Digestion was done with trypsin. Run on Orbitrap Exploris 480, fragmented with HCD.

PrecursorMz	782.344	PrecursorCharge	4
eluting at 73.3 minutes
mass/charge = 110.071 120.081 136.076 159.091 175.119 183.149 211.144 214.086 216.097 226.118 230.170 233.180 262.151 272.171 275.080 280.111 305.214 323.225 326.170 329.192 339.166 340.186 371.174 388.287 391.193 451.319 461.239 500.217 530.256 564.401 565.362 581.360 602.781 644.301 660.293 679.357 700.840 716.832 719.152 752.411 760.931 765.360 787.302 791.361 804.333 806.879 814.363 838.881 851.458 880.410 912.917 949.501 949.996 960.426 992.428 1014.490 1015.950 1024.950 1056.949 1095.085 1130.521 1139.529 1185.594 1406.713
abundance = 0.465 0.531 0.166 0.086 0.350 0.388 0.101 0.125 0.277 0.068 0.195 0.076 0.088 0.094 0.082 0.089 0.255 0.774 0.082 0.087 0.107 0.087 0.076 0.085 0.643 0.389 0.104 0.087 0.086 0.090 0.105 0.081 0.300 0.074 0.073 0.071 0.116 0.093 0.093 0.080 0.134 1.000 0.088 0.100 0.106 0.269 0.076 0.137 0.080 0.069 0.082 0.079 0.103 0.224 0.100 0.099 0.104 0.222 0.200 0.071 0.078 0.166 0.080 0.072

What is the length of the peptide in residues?
The peptide is 26 residues long.

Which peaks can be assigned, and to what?
imm(F) at 120.081, b2 at 216.097, int. PLD at 326.170, int. PIE at 340.186, int. C(cam)PI at 371.174, y3 at 391.193, int. C(cam)PIE at 500.217, b5 at 530.256, y10++ at 602.781, b6 at 644.301, y11++ at 660.293, y12++ at 716.832, y13++ at 765.360, b7-NH3 at 787.302, y6 at 791.361, b7 at 804.333, y14-CH4SO++ at 806.879, y14++ at 838.881, y16-CH4SO++ at 960.426, y16++ at 992.428, y17-CH4SO++ at 1024.950, y17++ at 1056.949

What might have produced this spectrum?
TNTNVNC(cam)PIEC(cam)FM(ox)PLDVQADREDSRE (0.99)

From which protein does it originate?
Fibronectin (FN1, P02751), residues 2452 to 2477.

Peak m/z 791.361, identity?
The peak at m/z 791.361 is y6: the last 6 residues (REDSRE), charge 1+.

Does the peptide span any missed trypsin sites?
2, C-terminal to R21 and R25.